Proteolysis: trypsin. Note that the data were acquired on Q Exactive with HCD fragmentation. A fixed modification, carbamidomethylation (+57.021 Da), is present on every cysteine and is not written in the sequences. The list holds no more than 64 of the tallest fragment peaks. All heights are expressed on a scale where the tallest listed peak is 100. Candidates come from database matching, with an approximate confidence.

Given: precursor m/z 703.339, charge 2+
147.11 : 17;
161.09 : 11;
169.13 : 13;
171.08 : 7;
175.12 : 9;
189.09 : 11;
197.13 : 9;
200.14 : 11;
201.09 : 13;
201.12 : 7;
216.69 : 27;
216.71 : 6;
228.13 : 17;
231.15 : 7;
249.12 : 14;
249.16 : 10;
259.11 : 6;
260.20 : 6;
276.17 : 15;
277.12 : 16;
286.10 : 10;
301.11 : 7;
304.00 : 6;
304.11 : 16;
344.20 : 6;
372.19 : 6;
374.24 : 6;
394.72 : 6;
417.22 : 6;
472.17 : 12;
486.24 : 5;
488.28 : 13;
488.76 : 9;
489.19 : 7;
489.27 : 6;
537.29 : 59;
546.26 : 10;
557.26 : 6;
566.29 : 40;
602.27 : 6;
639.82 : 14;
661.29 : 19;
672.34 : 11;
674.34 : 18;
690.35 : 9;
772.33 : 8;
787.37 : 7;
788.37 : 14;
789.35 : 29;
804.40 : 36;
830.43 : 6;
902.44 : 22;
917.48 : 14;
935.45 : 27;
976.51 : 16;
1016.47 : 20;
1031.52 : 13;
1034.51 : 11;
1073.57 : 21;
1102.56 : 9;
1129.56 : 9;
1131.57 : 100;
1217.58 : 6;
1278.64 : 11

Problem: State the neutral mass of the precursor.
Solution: (m/z − 1.00728) × 2 = 1404.663 Da.

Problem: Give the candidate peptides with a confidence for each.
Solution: EFLNLQDENQR
Probability: 99%

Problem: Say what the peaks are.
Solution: 175.12 -> y1 | 249.12 -> a2 | 259.11 -> b2-H2O | 277.12 -> b2 | 372.19 -> b3-H2O | 417.22 -> y3 | 486.24 -> b4-H2O | 546.26 -> y4 | 661.29 -> y5 | 772.33 -> y6-NH3 | 789.35 -> y6 | 902.44 -> y7 | 1016.47 -> y8 | 1129.56 -> y9
Another precursor seems to contribute: KFPVFNPATEEK [z=2] - 147.11 -> y1 | 674.34 -> y6 | 788.37 -> y7 | 935.45 -> y8 | 1034.51 -> y9 | 1131.57 -> y10 | 1278.64 -> y11